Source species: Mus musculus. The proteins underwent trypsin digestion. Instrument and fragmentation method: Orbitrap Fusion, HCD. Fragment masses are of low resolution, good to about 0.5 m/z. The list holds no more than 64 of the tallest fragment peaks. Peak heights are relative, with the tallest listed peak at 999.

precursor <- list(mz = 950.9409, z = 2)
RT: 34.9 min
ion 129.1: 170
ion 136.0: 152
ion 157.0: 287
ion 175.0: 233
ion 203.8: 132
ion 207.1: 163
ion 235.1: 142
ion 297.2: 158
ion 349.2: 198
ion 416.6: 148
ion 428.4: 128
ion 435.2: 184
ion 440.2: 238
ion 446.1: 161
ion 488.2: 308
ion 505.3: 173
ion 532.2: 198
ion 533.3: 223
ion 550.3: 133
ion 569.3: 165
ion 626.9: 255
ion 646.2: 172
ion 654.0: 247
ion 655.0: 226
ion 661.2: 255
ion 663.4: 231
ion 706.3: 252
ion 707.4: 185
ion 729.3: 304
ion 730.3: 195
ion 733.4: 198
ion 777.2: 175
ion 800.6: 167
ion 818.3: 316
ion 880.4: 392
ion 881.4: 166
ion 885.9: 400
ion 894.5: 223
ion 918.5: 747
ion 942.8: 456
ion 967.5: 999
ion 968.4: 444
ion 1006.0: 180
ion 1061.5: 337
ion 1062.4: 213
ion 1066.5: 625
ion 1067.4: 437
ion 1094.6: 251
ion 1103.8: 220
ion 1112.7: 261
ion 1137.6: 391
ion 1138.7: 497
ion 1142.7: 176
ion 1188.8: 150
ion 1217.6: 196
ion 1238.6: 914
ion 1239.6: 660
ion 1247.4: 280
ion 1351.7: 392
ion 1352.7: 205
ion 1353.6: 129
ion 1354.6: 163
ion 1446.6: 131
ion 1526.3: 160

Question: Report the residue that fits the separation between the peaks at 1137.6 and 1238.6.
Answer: Difference 101.0, in line with threonine (T) (residue mass 101.0).

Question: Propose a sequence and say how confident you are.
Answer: SFNSNLTAVSSSHYGSSR
Posterior probability: 99%

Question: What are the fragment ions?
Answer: 175.0 -> y1; 569.3 -> y5; 706.3 -> y6; 880.4 -> y8; 967.5 -> y9; 1066.5 -> y10; 1137.6 -> y11; 1238.6 -> y12; 1351.7 -> y13; 733.4 -> y14^2; 235.1 -> b2; 550.3 -> b5; 663.4 -> b6; 532.2 -> b5-18; 533.3 -> b5-17; 646.2 -> b6-17; 818.3 -> b8-17; 207.1 -> a2; 349.2 -> y3 or b3; 777.2 -> y15^2 or b15^2; 136.0 -> imm. Y; 881.4 -> y8 iso1; 968.4 -> y9 iso1; 1067.4 -> y10 iso1; 1239.6 -> y12 iso1; 1352.7 -> y13 iso1

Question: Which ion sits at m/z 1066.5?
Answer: The signal at m/z 1066.5 corresponds to y10, namely the last 10 residues (VSSSHYGSSR), charge 1+.

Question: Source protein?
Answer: Isoform 2 of Erbin (Erbin, Q80TH2-2), residues 1209 to 1226.